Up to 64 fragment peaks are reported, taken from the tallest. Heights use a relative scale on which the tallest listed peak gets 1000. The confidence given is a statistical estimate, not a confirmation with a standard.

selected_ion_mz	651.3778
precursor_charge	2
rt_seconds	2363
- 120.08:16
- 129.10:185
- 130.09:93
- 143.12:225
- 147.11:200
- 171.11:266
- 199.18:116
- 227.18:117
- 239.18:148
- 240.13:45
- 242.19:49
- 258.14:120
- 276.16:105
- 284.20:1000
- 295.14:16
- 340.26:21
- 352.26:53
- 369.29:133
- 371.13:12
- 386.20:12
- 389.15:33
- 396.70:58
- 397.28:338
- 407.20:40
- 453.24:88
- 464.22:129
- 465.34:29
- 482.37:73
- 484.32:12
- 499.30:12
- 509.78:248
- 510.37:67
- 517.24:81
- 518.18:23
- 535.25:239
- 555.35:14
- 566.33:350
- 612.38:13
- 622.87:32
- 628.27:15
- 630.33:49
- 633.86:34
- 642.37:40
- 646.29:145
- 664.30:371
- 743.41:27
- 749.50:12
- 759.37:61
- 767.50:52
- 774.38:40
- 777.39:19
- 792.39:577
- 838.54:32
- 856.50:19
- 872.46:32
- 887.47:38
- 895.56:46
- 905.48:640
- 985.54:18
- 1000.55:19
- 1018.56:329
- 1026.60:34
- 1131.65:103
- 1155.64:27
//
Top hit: GLLLLKEAGMEK [high]
Mods: none; Elemental formula: C58H104N14O17S; Calculated monoisotopic mass: 1300.7425 Da; Mass error: -1.1 ppm; Share of listed intensity explained: 91%; Backbone bonds with an ion: 11 of 11; Precursor neutral mass: 1300.741 Da; Residues the ladder does not order: none
Fragment annotation:
- b3, 284.20
- y8, 905.48
- y7, 792.39
- y6, 664.30
- y10^2+, 566.33
- b4, 397.28
- y9, 1018.56
- b2, 171.11
- y9^2+, 509.78
- y5, 535.25
- a2, 143.12
- y1, 147.11
- y1-H2O, 129.10
- y6-H2O, 646.29
- a4, 369.29
- y4, 464.22
- y2-H2O, 258.14
- internal LL, 227.18
- internal LL-CO, 199.18
- y2, 276.16
- y10, 1131.65
- y1-NH3, 130.09
- y8^2+, 453.24
- y5-H2O, 517.24
- a5, 482.37
- b5, 510.37
- y7^2+, 396.70
- b7, 767.50
- internal LK, 242.19
- b9, 895.56
- prec-H2O^2+, 642.37
- y3, 407.20
- y7-H2O, 774.38
- y8-H2O, 887.47
- b10, 1026.60
- internal EAGM, 389.15
- b8, 838.54
- y11^2+, 622.87
- b11, 1155.64
- internal LLL, 340.26
- y9-H2O, 1000.55
- b7-H2O, 749.50
- internal KEAG, 386.20

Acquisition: Experimental condition: run type: standard. Which fragmentation method? HCD. Source: synthetic peptides.